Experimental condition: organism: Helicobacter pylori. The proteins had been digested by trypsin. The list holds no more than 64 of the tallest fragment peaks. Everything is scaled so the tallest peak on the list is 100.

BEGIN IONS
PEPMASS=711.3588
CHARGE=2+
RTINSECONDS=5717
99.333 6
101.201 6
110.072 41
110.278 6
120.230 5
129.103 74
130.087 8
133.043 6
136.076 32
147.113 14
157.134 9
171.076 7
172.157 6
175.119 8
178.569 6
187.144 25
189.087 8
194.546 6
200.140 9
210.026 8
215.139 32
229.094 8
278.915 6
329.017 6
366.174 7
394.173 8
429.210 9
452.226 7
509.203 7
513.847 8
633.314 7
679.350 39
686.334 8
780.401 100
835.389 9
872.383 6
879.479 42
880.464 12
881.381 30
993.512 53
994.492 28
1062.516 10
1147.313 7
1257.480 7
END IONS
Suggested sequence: GSGNLNVTGGLNYR [90%]
PTMs: none; Monoisotopic mass: 1420.7059 Da; Precursor mass error: -2.0 ppm; Bonds covered: 5 of 13; Order not fixed by the main ion series: G1-L5, N6-V7, G9-L11, N12-Y13
Peak annotations: 136.076 [Imm-Y] | 175.119 [y1] | 429.210 [b5] | 452.226 [y3] | 679.350 [y6] | 780.401 [y7] | 993.512 [y9]